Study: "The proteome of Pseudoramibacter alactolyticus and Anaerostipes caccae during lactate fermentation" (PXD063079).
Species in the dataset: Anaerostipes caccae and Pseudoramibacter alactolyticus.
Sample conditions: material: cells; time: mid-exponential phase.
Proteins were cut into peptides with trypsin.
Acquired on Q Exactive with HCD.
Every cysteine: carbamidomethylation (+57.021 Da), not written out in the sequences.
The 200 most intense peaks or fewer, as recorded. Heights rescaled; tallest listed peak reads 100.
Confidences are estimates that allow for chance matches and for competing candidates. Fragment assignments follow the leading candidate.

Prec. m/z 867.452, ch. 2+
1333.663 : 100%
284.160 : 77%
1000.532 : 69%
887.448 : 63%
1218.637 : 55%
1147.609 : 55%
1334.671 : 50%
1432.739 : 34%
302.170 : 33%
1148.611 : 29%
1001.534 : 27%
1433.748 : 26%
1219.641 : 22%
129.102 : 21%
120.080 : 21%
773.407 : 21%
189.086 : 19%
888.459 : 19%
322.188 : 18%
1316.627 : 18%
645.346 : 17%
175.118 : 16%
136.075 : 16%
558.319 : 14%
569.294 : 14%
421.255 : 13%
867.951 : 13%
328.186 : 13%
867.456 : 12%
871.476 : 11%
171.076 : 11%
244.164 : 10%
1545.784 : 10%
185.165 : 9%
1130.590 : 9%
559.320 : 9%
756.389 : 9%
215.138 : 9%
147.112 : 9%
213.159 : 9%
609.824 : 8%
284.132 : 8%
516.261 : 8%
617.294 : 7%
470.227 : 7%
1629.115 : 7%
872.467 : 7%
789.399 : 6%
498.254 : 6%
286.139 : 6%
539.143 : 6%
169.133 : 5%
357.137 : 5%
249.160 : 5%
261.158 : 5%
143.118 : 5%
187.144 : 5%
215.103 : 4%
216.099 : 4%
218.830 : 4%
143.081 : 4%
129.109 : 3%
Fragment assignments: 1333.663 -> y11; 284.160 -> b3-H2O; 1000.532 -> y8; 887.448 -> y7; 1218.637 -> y10; 1147.609 -> y9; 1334.671 -> y11+i; 1432.739 -> y12; 302.170 -> b3; 1148.611 -> y9+i; 1001.534 -> y8+i; 1433.748 -> y12+i; 1219.641 -> y10+i; 120.080 -> imm F; 773.407 -> y6; 189.086 -> b2; 888.459 -> y7+i; 322.188 -> y2; 1316.627 -> y11-NH3; 645.346 -> y5; 175.118 -> y1; 558.319 -> y4; 569.294 -> b6-H2O; 421.255 -> y3; 867.951 -> p²⁺+i; 328.186 -> int(LVD); 867.456 -> p²⁺; 171.076 -> b2-H2O; 185.165 -> int(LV-CO); 1130.590 -> y9-NH3; 559.320 -> y4+i; 756.389 -> y6-NH3; 215.138 -> int(TL); 213.159 -> int(LV); 609.824 -> y10²⁺; 516.261 -> b5; 498.254 -> b5-H2O; 286.139 -> int(VDA); 261.158 -> int(FL); 187.144 -> int(TL-CO); 215.103 -> int(VD); 216.099 -> int(QS)
Best hit: STLVDAFLNQSHVFR
Probability: 99%
Modifications: none
Molecular formula: C78H120N22O23
Theoretical neutral mass: 1732.8897 Da
Explained intensity: 86%
Backbone bonds with an ion: 13 of 14
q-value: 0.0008
Organism: Pseudoramibacter alactolyticus
Stretches of unproven order: S1-T2